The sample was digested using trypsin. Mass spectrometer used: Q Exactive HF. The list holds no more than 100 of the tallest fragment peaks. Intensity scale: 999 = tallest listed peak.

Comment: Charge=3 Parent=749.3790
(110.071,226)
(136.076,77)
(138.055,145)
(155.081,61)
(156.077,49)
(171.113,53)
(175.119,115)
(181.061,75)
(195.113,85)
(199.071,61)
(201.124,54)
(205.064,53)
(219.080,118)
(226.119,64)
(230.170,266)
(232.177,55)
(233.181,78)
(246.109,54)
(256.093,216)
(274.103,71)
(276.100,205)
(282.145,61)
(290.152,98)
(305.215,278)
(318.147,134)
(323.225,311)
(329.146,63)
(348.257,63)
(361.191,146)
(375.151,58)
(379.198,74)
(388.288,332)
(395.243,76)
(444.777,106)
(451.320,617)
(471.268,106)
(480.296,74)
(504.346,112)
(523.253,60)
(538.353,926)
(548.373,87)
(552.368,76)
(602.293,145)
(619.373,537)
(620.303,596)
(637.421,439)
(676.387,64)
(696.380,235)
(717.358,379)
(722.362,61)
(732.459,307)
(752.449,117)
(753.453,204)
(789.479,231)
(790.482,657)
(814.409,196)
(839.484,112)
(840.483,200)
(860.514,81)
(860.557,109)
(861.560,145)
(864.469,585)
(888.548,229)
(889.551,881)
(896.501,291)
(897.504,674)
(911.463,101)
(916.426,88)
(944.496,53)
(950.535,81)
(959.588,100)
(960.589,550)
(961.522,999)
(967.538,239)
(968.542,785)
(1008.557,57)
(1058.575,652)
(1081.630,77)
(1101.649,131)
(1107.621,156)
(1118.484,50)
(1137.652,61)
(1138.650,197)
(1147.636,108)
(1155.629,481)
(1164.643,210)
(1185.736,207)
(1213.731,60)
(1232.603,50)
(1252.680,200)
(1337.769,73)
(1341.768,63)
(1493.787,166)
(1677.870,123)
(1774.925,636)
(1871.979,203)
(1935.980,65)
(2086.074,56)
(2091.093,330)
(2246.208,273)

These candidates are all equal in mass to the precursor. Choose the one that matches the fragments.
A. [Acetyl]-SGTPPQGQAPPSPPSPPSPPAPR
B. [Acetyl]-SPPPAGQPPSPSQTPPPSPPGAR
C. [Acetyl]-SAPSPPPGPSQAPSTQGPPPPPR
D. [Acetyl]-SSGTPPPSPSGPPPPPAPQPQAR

(D)
Count of matched b and y ions: 1 for A, 1 for B, 1 for C and 14 for D.

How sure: 99%
Ion assignments:
175.119 y1
471.268 y4
696.380 y6
864.469 y8
961.522 y9
1058.575 y10
1155.629 y11
1252.680 y12
1493.787 y15
1677.870 y17
1774.925 y18
1871.979 y19
274.103 b3
375.151 b4
944.496 y9-NH3
199.071 b2-H2O
256.093 b3-H2O
246.109 a3
282.145 internal PPS
329.146 internal SPSG
379.198 internal PPPS
523.253 internal PPSPSG